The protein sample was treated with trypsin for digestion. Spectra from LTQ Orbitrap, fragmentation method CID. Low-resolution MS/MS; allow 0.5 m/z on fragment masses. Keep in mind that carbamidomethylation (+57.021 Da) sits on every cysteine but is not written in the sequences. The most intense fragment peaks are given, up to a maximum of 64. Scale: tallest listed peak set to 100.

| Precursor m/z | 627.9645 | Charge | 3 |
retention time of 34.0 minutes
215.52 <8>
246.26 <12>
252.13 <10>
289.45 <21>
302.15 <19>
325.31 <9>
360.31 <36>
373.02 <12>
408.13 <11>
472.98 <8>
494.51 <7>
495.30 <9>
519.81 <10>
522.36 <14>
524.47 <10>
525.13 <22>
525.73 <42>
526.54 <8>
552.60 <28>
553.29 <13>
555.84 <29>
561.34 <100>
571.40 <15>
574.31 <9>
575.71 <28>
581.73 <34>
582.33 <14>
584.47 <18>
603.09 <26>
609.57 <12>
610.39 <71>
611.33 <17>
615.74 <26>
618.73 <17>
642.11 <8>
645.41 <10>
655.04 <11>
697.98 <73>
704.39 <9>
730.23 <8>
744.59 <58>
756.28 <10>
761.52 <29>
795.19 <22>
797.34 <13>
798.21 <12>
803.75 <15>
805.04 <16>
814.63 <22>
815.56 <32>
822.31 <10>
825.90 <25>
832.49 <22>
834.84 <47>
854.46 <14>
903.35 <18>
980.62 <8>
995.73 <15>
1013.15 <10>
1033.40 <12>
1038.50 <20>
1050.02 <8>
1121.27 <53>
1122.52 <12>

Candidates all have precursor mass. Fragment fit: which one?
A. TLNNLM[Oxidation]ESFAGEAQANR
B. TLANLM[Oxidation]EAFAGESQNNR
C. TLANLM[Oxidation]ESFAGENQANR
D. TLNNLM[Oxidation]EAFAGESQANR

D
Matching b and y ions: 9 for A, 5 for B, 6 for C and 13 for D.

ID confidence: 0.99
Assignments: 289.45 = y2; 360.31 = y3; 525.73 = y10 2+ or b9 2+; 552.60 = b10-H2O 2+; 561.34 = b10 2+; 645.41 = b12-H2O 2+; 697.98 = b13 2+; 704.39 = y6; 761.52 = y7; 797.34 = b15 2+; 832.49 = y8 or b7; 834.84 = y15 2+; 854.46 = b16 2+; 903.35 = b8